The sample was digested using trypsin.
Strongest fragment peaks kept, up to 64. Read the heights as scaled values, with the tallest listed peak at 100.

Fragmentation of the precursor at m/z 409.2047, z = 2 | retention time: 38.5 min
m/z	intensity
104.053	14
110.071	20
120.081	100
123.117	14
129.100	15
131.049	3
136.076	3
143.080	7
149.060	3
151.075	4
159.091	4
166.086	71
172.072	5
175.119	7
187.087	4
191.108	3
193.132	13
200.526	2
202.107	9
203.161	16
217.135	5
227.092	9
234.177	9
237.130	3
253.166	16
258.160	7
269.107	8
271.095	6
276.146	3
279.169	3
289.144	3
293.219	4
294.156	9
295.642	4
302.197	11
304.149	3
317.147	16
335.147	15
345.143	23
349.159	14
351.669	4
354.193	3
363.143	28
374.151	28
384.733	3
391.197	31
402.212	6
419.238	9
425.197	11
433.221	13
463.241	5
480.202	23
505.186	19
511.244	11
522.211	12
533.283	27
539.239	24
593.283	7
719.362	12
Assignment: NGVHMIF
Reliability: 70%
Ion assignments: 166.09: y1 | 279.17: y2 | 172.07: b2 | 539.24: b5 | 522.21: b5-17 | 511.24: a5 | 294.16: internal GVH | 425.20: internal GVHM | 104.05: imm M | 110.07: imm H | 120.08: imm F